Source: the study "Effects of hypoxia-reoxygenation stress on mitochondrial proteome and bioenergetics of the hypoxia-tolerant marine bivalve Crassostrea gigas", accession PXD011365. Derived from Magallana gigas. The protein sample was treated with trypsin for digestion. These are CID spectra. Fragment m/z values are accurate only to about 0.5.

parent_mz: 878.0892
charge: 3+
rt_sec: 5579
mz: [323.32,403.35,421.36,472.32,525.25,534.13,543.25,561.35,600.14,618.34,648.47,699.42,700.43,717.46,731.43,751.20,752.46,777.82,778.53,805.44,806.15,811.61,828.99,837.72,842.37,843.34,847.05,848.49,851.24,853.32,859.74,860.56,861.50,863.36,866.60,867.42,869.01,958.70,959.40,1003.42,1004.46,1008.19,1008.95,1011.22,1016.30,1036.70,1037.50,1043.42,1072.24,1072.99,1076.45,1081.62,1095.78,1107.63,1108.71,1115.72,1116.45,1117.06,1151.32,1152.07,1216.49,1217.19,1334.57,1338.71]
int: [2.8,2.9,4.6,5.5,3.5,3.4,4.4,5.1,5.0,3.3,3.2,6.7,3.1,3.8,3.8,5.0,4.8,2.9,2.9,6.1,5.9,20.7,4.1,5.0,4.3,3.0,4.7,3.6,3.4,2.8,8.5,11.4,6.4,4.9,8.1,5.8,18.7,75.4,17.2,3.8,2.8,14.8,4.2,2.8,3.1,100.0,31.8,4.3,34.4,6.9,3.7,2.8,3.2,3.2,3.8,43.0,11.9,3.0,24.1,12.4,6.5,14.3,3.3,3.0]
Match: SIMASAGVPVIEGYHGEDQSNETLK [90%]
Mods: none
Chemical formula: C112H178N30O41S
Calculated monoisotopic mass: 2631.2486 Da
Backbone bonds with an ion: 7 of 24
Observed mass: 2631.246 Da
Peak labels: 860.56 [y(15)²⁺] | 958.70 [y(17)²⁺] | 1008.19 [y(18)²⁺] | 1036.70 [y(19)²⁺] | 1115.72 [y(21)²⁺] | 1151.32 [y(22)²⁺] | 1216.49 [y(23)²⁺] | 811.61 [y(23)³⁺] | 403.35 [b(4)] | 561.35 [b(6)] | 618.34 [b(7)] | 717.46 [b(8)] | 543.25 [b(6)-H2O] | 699.42 [b(8)-H2O] | 1072.24 [y(20)²⁺ or b(21)²⁺] | 700.43 [b(8)-H2O iso1]